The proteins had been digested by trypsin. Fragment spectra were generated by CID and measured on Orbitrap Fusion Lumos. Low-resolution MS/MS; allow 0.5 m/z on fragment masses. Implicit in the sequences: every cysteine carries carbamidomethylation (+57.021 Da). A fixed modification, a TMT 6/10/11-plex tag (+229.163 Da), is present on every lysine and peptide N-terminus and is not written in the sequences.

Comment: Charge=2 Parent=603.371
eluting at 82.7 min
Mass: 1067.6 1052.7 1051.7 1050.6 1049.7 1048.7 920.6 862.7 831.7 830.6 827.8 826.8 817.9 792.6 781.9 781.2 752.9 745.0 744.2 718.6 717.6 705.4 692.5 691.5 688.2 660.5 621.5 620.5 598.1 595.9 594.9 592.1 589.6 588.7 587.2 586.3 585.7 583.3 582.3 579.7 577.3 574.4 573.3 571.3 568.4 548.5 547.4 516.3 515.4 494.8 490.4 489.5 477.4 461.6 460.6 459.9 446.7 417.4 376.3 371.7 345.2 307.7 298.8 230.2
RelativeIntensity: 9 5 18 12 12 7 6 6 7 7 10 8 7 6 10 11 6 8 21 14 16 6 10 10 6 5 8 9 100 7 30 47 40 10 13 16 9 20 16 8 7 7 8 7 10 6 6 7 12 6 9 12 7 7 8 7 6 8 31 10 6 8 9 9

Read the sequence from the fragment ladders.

Since the precursor at m/z 603.371 has charge 2+, its neutral mass is 1204.727 Da.

Starting from water plus a proton (19.018), the y series reads from the C-terminus:
y1 376.3: +357.3 = K(+229.16)
y2 489.5: +113.2 = L/I
y3 620.5: +131.0 = M
y4 691.5: +71.0 = A
From the last y ion to the intact peptide (MH+): 514.2 = perhaps E + R, or V + W, after taking off the terminal +229.16 (order unknown)

b series read N-terminus first; origin at a proton (1.007):
b1 345.2: +344.2 = D with the terminal +229.16
b3 515.4: +170.2 = perhaps A + V, or G + L/I (order unknown)
b4 586.3: +70.9 = A
b5 717.6: +131.3 = M
b6 830.6: +113.0 = L/I
Remainder from the last b ion to MH+ minus water: 357.1 = K(+229.16)

Putting the steps together: D[gap 170.2]AMLK. This is not a full sequence. L stands for leucine or isoleucine, which have the same mass.

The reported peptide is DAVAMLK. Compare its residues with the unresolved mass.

The gap of 170.2 is AV, calculated 170.106.
The peptide's calculated mass is 1204.726 Da.

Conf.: probable, 95%
Assignments: 345.2 = b1, 376.3 = y1, 489.5 = y2, 515.4 = b3, 568.4 = b4-H2O, 586.3 = b4, 620.5 = y3, 691.5 = y4, 717.6 = b5, 830.6 = b6